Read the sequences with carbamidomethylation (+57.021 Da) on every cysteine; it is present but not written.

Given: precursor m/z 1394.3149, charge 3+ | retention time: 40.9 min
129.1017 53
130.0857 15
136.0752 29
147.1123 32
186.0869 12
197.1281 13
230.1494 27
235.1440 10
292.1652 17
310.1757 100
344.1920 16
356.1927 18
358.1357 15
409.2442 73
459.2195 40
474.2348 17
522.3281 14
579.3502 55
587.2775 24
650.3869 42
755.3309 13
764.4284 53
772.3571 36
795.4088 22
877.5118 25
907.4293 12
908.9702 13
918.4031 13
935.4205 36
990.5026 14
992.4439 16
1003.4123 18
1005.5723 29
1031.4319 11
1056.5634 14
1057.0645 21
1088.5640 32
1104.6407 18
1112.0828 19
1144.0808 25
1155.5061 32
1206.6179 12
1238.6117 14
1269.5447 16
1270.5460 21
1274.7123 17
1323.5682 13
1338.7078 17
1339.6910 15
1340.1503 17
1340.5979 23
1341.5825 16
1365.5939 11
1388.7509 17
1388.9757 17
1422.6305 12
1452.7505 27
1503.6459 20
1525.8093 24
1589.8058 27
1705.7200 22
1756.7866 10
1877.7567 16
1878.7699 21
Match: TKNDGAGQYGYNAYSN[Deamidated]GDQPVYNIHNSM[Oxidation]VQLNAGIVYK
ID confidence: 98%
Modifications: deamidation on N16 and oxidation on M28 | Formula: C182H270N50O62S | Precursor mass error: -0.1 ppm | Bonds covered: 28 of 37 | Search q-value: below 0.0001
Fragment assignments:
y1-H2O	129.10
y1-NH3	130.09
Y immonium	136.08
y1	147.11
int(GQ)	186.09
int(PV)	197.13
b2	230.15
y2-H2O	292.17
y2	310.18
b3	344.19
int(QLN)	356.19
int(NDGA)	358.14
y3	409.24
b4	459.22
int(PVYN)	474.23
y4	522.33
y5	579.35
b6	587.28
y6	650.39
b8-NH3	755.33
y7	764.43
b8	772.36
y14^2+	795.41
y8	877.51
a9	907.43
y16^2+	908.97
b9-NH3	918.40
b9	935.42
y17^2+	990.50
b10	992.44
b19^2+	1003.41
y9	1005.57
y19-CH4SO^2+	1056.56
y19-CH4SO^2+ isotope	1057.06
y19^2+	1088.56
y10	1104.64
y20-NH3^2+	1144.08
b11	1155.51
y22-CH4SO^2+	1206.62
y22^2+	1238.61
b12	1269.54
b12 isotope	1270.55
y12-CH4SO	1274.71
b13-NH3	1323.57
y12	1338.71
y13-CH4SO	1388.75
y13	1452.75
b14	1503.65
y14-CH4SO	1525.81
y14	1589.81
b16	1705.72
b18	1877.76
b18 isotope	1878.77

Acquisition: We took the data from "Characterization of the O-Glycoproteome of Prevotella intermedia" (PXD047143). Sample origin: Prevotella intermedia ATCC 25611 = DSM 20706. Enzyme: trypsin. Analysis was carried out on Orbitrap Fusion Lumos.